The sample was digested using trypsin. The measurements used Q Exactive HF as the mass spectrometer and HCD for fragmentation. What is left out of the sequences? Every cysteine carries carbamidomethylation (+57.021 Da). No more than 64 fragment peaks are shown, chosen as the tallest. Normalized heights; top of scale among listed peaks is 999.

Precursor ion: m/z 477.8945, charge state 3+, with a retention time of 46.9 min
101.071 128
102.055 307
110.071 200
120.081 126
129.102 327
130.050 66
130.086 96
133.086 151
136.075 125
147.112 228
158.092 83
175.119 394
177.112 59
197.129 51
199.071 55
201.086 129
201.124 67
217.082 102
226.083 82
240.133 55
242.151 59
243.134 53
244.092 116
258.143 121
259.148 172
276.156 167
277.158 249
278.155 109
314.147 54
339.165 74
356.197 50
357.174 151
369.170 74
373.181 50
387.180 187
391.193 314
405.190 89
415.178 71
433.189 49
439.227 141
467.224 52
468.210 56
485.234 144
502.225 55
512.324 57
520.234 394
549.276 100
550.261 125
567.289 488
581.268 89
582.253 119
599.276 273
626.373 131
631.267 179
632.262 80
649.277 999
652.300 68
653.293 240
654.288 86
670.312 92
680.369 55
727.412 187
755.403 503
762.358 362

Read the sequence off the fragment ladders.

The precursor ion at m/z 477.8945 carries charge 3+, so its neutral mass is 1430.662 Da.

y series from the C-terminal end, starting value H2O + H+ (19.018):
y1 175.119: +156.101 = R
y3 391.193: +216.074 = a gap consistent with D + T, or E + S
y4 520.234: +129.041 = E
y5 649.277: +129.043 = E
y6 762.358: +113.081 = L/I
MH+ minus the last y ion: 669.31 = an unassigned stretch

From the N-terminus, the b series, with one proton (1.007) as its origin:
b2 244.092: +243.085 = a gap consistent with D + Q, or E + N, or G + W
b3 357.174: +113.082 = L/I
b4 485.234: +128.060 = Q
b5 599.276: +114.042 = N
b6 670.312: +71.036 = A

These steps get as far as <243.085>LQNALEE<216.074>R, leaving the gaps open. Leu and Ile weigh the same, so both are written L.

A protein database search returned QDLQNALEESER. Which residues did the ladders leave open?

243.085: QD, 243.086 by calculation
216.074: SE, 216.075 by calculation
The whole peptide comes to 1430.664 Da, against 1430.662 measured.

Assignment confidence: 99%
Fragment annotation: 175.119 y1, 391.193 y3, 520.234 y4, 649.277 y5, 762.358 y6, 244.092 b2, 357.174 b3, 485.234 b4, 599.276 b5, 670.312 b6, 158.092 y1-NH3, 373.181 y3-H2O, 502.225 y4-H2O, 631.267 y5-H2O, 226.083 b2-H2O, 339.165 b3-H2O, 467.224 b4-H2O, 468.210 b4-NH3, 581.268 b5-H2O, 582.253 b5-NH3, 653.293 b6-NH3, 101.071 a1, 199.071 int. ES-H2O, 217.082 int. ES, 242.151 int. LQ, 243.134 int. LE, 314.147 int. QNA, 102.055 imm. E